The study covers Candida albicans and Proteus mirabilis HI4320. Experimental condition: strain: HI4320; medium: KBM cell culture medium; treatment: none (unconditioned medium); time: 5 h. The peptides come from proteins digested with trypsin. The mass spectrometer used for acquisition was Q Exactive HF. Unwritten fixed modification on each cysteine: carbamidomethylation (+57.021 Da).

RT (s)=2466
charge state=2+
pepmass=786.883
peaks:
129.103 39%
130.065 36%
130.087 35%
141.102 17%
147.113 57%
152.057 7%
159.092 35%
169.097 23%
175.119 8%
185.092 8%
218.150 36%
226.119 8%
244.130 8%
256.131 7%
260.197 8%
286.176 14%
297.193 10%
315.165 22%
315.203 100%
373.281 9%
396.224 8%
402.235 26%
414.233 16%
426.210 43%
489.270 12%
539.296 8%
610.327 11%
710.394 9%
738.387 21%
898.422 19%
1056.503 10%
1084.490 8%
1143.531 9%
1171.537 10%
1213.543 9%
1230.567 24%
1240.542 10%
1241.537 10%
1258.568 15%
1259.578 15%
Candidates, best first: {"RPGDIAQCWSSPAK": "99%"}
PTMs: only the fixed ones | Molecular formula: C67H105N21O21S | Monoisotopic mass: 1571.7515 Da | From protein: UDP-glucose 4-epimerase (galE, B4F0A8) | Residues: 292-305 | Species: Proteus mirabilis | Neutral mass: 1571.751 Da
Ions assigned: y3 315.203, y1 147.113, b4 426.210, y1-H2O 129.103, y2 218.150, immonium W 159.092, y1-NH3 130.087, y4 402.235, a11 1230.567, internal-PA 169.097, b7 738.387, b8 898.422, internal-PA-CO 141.102, b11 M+1 1259.578, b11 1258.568, y5 489.270, b6 610.327, y3-H2O 297.193, a9 1056.503, b10 1171.537, b11-NH3 1241.537, b11-H2O 1240.542, a10 1143.531, a7 710.394, internal-SP 185.092, b5 539.296, b9 1084.490, internal-SPA 256.131